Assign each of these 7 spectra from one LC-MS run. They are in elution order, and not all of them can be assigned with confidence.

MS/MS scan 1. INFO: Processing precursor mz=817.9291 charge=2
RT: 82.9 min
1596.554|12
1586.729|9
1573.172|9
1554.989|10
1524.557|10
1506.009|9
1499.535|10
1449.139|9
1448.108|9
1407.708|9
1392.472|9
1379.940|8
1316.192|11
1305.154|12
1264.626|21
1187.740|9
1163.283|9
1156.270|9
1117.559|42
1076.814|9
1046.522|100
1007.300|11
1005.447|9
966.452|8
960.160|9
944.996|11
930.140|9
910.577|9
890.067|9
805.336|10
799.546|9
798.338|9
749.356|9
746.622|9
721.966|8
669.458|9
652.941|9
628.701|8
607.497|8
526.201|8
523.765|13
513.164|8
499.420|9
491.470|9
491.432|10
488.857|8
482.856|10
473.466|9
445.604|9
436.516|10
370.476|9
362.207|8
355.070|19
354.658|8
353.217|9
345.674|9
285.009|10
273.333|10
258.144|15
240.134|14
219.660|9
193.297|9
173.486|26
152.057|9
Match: GVTLFAPSISSNQASR (prob. 0.90)
Modifications: none
Measured neutral mass: 1633.844 Da
Fragment matches:
1596.554|12 ?
1586.729|9 ?
1573.172|9 ?
1554.989|10 ?
1524.557|10 ?
1506.009|9 ?
1499.535|10 ?
1449.139|9 ?
1448.108|9 ?
1407.708|9 ?
1392.472|9 ?
1379.940|8 ?
1316.192|11 ?
1305.154|12 ?
1264.626|21 y12
1187.740|9 ?
1163.283|9 ?
1156.270|9 ?
1117.559|42 y11
1076.814|9 ?
1046.522|100 y10
1007.300|11 ?
1005.447|9 ?
966.452|8 ?
960.160|9 ?
944.996|11 ?
930.140|9 ?
910.577|9 ?
890.067|9 ?
805.336|10 ?
799.546|9 ?
798.338|9 ?
749.356|9 y7
746.622|9 ?
721.966|8 ?
669.458|9 ?
652.941|9 ?
628.701|8 ?
607.497|8 ?
526.201|8 ?
523.765|13 y10++
513.164|8 ?
499.420|9 ?
491.470|9 ?
491.432|10 ?
488.857|8 ?
482.856|10 ?
473.466|9 ?
445.604|9 ?
436.516|10 ?
370.476|9 ?
362.207|8 int(TLF)
355.070|19 ?
354.658|8 ?
353.217|9 b4-H2O
345.674|9 ?
285.009|10 ?
273.333|10 ?
258.144|15 b3
240.134|14 b3-H2O
219.660|9 ?
193.297|9 ?
173.486|26 ?
152.057|9 ?

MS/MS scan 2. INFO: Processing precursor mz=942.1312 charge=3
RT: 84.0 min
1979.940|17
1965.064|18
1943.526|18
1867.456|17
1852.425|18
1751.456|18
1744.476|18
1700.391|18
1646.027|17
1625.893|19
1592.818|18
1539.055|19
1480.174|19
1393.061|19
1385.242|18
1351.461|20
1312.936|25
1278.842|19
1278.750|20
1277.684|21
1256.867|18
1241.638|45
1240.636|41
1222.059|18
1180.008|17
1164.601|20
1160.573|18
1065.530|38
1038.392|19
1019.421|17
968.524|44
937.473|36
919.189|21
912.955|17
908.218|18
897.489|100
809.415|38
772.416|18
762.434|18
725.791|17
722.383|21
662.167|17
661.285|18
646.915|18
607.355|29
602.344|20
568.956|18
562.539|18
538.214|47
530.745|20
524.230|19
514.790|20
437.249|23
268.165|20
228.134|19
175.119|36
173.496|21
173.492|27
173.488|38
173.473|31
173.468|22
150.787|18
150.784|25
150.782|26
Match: YSDTAPATSNPSQVQLVQQSDGLYVR (prob. 0.90)
Modifications: none
Measured neutral mass: 2823.372 Da
Fragment matches:
1979.940|17 ?
1965.064|18 ?
1943.526|18 ?
1867.456|17 ?
1852.425|18 ?
1751.456|18 ?
1744.476|18 ?
1700.391|18 ?
1646.027|17 ?
1625.893|19 ?
1592.818|18 ?
1539.055|19 ?
1480.174|19 ?
1393.061|19 ?
1385.242|18 ?
1351.461|20 ?
1312.936|25 ?
1278.842|19 ?
1278.750|20 ?
1277.684|21 y11
1256.867|18 ?
1241.638|45 ?
1240.636|41 ?
1222.059|18 ?
1180.008|17 ?
1164.601|20 y10
1160.573|18 ?
1065.530|38 y9
1038.392|19 ?
1019.421|17 ?
968.524|44 ?
937.473|36 y8
919.189|21 ?
912.955|17 ?
908.218|18 ?
897.489|100 ?
809.415|38 y7
772.416|18 ?
762.434|18 ?
725.791|17 ?
722.383|21 y6
662.167|17 ?
661.285|18 ?
646.915|18 ?
607.355|29 y5
602.344|20 ?
568.956|18 ?
562.539|18 ?
538.214|47 b5
530.745|20 ?
524.230|19 ?
514.790|20 ?
437.249|23 y3
268.165|20 ?
228.134|19 ?
175.119|36 y1
173.496|21 ?
173.492|27 ?
173.488|38 ?
173.473|31 ?
173.468|22 ?
150.787|18 ?
150.784|25 ?
150.782|26 ?

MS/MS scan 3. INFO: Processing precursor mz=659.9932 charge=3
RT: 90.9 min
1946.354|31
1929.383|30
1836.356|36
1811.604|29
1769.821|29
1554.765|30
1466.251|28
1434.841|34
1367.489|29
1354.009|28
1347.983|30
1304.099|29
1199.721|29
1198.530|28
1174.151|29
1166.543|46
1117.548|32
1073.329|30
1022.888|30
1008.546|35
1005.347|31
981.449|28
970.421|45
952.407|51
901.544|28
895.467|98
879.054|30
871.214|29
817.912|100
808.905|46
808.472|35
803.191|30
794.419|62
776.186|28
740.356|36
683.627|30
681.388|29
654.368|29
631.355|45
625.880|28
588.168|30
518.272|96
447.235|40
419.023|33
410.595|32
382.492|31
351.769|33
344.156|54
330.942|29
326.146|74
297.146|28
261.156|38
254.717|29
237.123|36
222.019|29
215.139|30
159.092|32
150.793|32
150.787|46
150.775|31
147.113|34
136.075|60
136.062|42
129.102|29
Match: GGAGTPGSAAGGEITYLAWNK (prob. 0.90)
Modifications: none
Measured neutral mass: 1976.958 Da
Fragment matches:
1946.354|31 ?
1929.383|30 ?
1836.356|36 ?
1811.604|29 ?
1769.821|29 ?
1554.765|30 ?
1466.251|28 ?
1434.841|34 ?
1367.489|29 ?
1354.009|28 ?
1347.983|30 ?
1304.099|29 ?
1199.721|29 ?
1198.530|28 ?
1174.151|29 ?
1166.543|46 b15-H2O
1117.548|32 ?
1073.329|30 ?
1022.888|30 ?
1008.546|35 y8
1005.347|31 ?
981.449|28 ?
970.421|45 b13
952.407|51 b13-H2O
901.544|28 ?
895.467|98 y7
879.054|30 ?
871.214|29 ?
817.912|100 y16++
808.905|46 y16-H2O++
808.472|35 ?
803.191|30 ?
794.419|62 y6
776.186|28 ?
740.356|36 ?
683.627|30 ?
681.388|29 ?
654.368|29 ?
631.355|45 y5
625.880|28 ?
588.168|30 ?
518.272|96 y4
447.235|40 y3
419.023|33 ?
410.595|32 ?
382.492|31 ?
351.769|33 ?
344.156|54 b5
330.942|29 ?
326.146|74 b5-H2O
297.146|28 ?
261.156|38 y2
254.717|29 ?
237.123|36 ?
222.019|29 ?
215.139|30 ?
159.092|32 imm(W)
150.793|32 ?
150.787|46 ?
150.775|31 ?
147.113|34 y1
136.075|60 imm(Y)
136.062|42 ?
129.102|29 y1-H2O

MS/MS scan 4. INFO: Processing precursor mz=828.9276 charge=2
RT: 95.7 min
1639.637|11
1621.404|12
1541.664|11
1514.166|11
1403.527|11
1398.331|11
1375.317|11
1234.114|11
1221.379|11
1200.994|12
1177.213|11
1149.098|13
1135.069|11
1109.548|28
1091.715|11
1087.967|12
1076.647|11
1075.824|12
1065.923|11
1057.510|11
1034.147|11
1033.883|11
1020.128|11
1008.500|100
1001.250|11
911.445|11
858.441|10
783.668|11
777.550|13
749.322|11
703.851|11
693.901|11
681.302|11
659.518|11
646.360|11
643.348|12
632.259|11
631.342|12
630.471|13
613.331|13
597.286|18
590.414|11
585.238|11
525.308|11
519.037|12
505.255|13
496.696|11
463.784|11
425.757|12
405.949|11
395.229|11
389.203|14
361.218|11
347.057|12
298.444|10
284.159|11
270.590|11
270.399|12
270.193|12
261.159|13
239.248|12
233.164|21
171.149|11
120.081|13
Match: LFSSLTPGSAVSDTFK (prob. 0.90)
Modifications: none
Measured neutral mass: 1655.841 Da
Fragment matches:
1639.637|11 ?
1621.404|12 ?
1541.664|11 ?
1514.166|11 ?
1403.527|11 ?
1398.331|11 ?
1375.317|11 ?
1234.114|11 ?
1221.379|11 ?
1200.994|12 ?
1177.213|11 ?
1149.098|13 ?
1135.069|11 ?
1109.548|28 y11
1091.715|11 ?
1087.967|12 ?
1076.647|11 ?
1075.824|12 ?
1065.923|11 ?
1057.510|11 ?
1034.147|11 ?
1033.883|11 ?
1020.128|11 ?
1008.500|100 y10
1001.250|11 ?
911.445|11 y9
858.441|10 ?
783.668|11 ?
777.550|13 ?
749.322|11 ?
703.851|11 ?
693.901|11 ?
681.302|11 ?
659.518|11 ?
646.360|11 ?
643.348|12 ?
632.259|11 ?
631.342|12 b6-H2O
630.471|13 ?
613.331|13 ?
597.286|18 y5
590.414|11 ?
585.238|11 ?
525.308|11 ?
519.037|12 ?
505.255|13 ?
496.696|11 ?
463.784|11 ?
425.757|12 ?
405.949|11 ?
395.229|11 y3
389.203|14 int(SSLT)
361.218|11 ?
347.057|12 ?
298.444|10 ?
284.159|11 ?
270.590|11 ?
270.399|12 ?
270.193|12 ?
261.159|13 b2
239.248|12 ?
233.164|21 a2
171.149|11 ?
120.081|13 imm(F)

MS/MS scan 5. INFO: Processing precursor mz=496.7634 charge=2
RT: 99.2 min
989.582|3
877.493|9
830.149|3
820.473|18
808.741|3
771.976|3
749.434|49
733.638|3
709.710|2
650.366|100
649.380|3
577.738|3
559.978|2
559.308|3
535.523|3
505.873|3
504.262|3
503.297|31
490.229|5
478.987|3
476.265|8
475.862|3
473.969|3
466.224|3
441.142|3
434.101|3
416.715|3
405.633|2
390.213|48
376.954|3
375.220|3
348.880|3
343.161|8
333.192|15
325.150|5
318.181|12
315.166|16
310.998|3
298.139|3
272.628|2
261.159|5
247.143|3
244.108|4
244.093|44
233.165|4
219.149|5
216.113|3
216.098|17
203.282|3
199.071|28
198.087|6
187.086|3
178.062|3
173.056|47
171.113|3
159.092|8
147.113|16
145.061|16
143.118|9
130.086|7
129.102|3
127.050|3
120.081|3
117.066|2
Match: GDLGVM[Oxidation]RTK (prob. 0.75)
Measured neutral mass: 991.512 Da
Fragment matches:
989.582|3 ?
877.493|9 ?
830.149|3 ?
820.473|18 y7
808.741|3 ?
771.976|3 ?
749.434|49 ?
733.638|3 ?
709.710|2 ?
650.366|100 y5
649.380|3 ?
577.738|3 ?
559.978|2 ?
559.308|3 ?
535.523|3 ?
505.873|3 ?
504.262|3 int(VM[Oxidation]RT)
503.297|31 ?
490.229|5 ?
478.987|3 ?
476.265|8 ?
475.862|3 ?
473.969|3 ?
466.224|3 ?
441.142|3 ?
434.101|3 ?
416.715|3 ?
405.633|2 ?
390.213|48 ?
376.954|3 ?
375.220|3 ?
348.880|3 ?
343.161|8 b4
333.192|15 ?
325.150|5 b4-H2O
318.181|12 ?
315.166|16 a4
310.998|3 ?
298.139|3 ?
272.628|2 ?
261.159|5 ?
247.143|3 ?
244.108|4 ?
244.093|44 ?
233.165|4 ?
219.149|5 ?
216.113|3 ?
216.098|17 ?
203.282|3 ?
199.071|28 ?
198.087|6 ?
187.086|3 ?
178.062|3 ?
173.056|47 b2
171.113|3 ?
159.092|8 ?
147.113|16 y1
145.061|16 a2
143.118|9 ?
130.086|7 y1-NH3
129.102|3 y1-H2O
127.050|3 ?
120.081|3 ?
117.066|2 ?

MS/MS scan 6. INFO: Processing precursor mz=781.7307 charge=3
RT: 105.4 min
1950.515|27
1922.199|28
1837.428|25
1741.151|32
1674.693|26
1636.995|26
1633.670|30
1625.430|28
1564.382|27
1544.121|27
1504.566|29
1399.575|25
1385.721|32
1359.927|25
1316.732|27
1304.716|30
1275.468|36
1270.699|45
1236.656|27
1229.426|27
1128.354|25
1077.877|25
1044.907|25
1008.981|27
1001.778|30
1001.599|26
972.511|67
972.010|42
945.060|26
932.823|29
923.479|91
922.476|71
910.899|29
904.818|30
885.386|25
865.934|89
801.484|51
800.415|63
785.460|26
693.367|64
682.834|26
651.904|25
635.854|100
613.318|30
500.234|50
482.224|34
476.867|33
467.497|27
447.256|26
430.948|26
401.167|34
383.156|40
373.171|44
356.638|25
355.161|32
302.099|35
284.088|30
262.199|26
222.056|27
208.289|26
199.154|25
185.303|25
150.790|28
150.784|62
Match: EGDVVIMDVDPDGSIAVLAGDKK (prob. 0.90)
Modifications: none
Measured neutral mass: 2342.170 Da
Fragment matches:
1950.515|27 ?
1922.199|28 ?
1837.428|25 ?
1741.151|32 ?
1674.693|26 ?
1636.995|26 ?
1633.670|30 ?
1625.430|28 ?
1564.382|27 ?
1544.121|27 ?
1504.566|29 ?
1399.575|25 ?
1385.721|32 y14
1359.927|25 ?
1316.732|27 ?
1304.716|30 ?
1275.468|36 ?
1270.699|45 y13
1236.656|27 ?
1229.426|27 ?
1128.354|25 ?
1077.877|25 ?
1044.907|25 ?
1008.981|27 ?
1001.778|30 ?
1001.599|26 y10
972.511|67 y19++ iso1
972.010|42 y19++
945.060|26 ?
932.823|29 ?
923.479|91 ?
922.476|71 y18++
910.899|29 ?
904.818|30 ?
885.386|25 ?
865.934|89 y17++
801.484|51 y8
800.415|63 y16++
785.460|26 ?
693.367|64 y14++
682.834|26 ?
651.904|25 ?
635.854|100 y13++
613.318|30 b6
500.234|50 b5
482.224|34 b5-H2O
476.867|33 ?
467.497|27 ?
447.256|26 y4
430.948|26 ?
401.167|34 b4
383.156|40 b4-H2O
373.171|44 a4
356.638|25 ?
355.161|32 ?
302.099|35 b3
284.088|30 b3-H2O
262.199|26 ?
222.056|27 ?
208.289|26 ?
199.154|25 ?
185.303|25 ?
150.790|28 ?
150.784|62 ?

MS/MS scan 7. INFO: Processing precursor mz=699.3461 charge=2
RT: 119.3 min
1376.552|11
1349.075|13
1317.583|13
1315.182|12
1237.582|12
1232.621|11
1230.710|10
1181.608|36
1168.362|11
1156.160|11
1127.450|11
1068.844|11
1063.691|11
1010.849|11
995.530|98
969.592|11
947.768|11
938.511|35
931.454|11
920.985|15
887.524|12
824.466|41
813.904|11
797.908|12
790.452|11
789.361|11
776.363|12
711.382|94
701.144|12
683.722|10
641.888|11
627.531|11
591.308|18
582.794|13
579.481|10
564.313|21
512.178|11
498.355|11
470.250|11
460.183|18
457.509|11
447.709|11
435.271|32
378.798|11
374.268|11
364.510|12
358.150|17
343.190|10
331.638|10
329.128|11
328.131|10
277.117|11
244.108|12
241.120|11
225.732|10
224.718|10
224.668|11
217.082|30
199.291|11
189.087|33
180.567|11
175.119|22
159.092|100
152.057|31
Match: SEWGNLFEFIR (prob. 0.99)
Modifications: none
Measured neutral mass: 1396.678 Da
Fragment matches:
1376.552|11 ?
1349.075|13 ?
1317.583|13 ?
1315.182|12 ?
1237.582|12 ?
1232.621|11 ?
1230.710|10 ?
1181.608|36 y9
1168.362|11 ?
1156.160|11 ?
1127.450|11 ?
1068.844|11 ?
1063.691|11 ?
1010.849|11 ?
995.530|98 y8
969.592|11 ?
947.768|11 ?
938.511|35 y7
931.454|11 ?
920.985|15 ?
887.524|12 ?
824.466|41 y6
813.904|11 ?
797.908|12 ?
790.452|11 ?
789.361|11 ?
776.363|12 ?
711.382|94 y5
701.144|12 ?
683.722|10 ?
641.888|11 ?
627.531|11 ?
591.308|18 y9++
582.794|13 y9-NH3++
579.481|10 ?
564.313|21 y4
512.178|11 ?
498.355|11 ?
470.250|11 ?
460.183|18 b4
457.509|11 ?
447.709|11 ?
435.271|32 y3
378.798|11 ?
374.268|11 ?
364.510|12 ?
358.150|17 int(WGN)
343.190|10 ?
331.638|10 ?
329.128|11 ?
328.131|10 ?
277.117|11 int(FE)
244.108|12 int(WG)
241.120|11 ?
225.732|10 ?
224.718|10 ?
224.668|11 ?
217.082|30 b2
199.291|11 ?
189.087|33 a2
180.567|11 ?
175.119|22 y1
159.092|100 imm(W)
152.057|31 ?

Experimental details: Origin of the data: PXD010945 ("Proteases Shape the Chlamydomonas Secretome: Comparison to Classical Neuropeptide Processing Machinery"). In terms of species, the sample is from Chlamydomonas reinhardtii. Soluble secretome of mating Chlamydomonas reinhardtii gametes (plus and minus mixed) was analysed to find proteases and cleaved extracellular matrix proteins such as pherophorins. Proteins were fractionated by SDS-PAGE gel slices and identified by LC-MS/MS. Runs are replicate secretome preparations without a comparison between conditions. Conditions of this sample: material: soluble secretome of mating gametes; extract: SDS-PAGE gel slice, tryptic digest. Proteins were subjected to digestion with trypsin. MS used: Orbitrap Fusion.